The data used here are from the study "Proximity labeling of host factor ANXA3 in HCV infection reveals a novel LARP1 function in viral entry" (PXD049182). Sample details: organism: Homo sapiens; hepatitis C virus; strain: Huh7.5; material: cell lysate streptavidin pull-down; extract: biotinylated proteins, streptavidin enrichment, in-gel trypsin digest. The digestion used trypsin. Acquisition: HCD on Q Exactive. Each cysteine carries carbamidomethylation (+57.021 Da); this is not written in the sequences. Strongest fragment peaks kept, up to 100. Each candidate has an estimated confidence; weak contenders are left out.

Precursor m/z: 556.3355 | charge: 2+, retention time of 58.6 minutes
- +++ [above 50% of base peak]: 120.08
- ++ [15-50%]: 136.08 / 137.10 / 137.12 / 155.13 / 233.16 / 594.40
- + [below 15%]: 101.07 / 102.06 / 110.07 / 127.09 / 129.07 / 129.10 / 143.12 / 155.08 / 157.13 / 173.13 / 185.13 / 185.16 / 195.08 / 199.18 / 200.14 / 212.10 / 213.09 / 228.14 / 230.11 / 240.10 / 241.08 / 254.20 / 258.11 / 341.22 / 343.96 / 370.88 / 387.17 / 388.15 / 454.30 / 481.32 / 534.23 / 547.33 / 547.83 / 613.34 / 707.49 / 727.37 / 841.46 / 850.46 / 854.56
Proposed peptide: QEFLINLVK[+8.0142]
Conf.: 99%
PTMs: a heavy SILAC label on K9
Error: +3.2 ppm
Share of listed intensity explained: 68%
Bond coverage: 6 of 8
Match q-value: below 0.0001
Protein match: Alpha-fetoprotein (AFP, P02771)
Location: 550-558
Residues whose order the peaks leave open: Q1-E2, N6-L7
Fragment matches:
ion	m/z
a1	101.07
immonium E	102.06
immonium F	120.08
y1-H2O	137.12
y1	155.13
int IN-CO	200.14
int IN	228.14
a2	230.11
b2-H2O	240.10
b2-NH3	241.08
y2	254.20
b2	258.11
int LIN	341.22
b3-H2O	387.17
b3-NH3	388.15
int LINL	454.30
y4	481.32
prec-H2O++	547.33
prec-H2O++ isotope	547.83
y5	594.40
b5-H2O	613.34
y6	707.49
b6-H2O	727.37
y7	854.56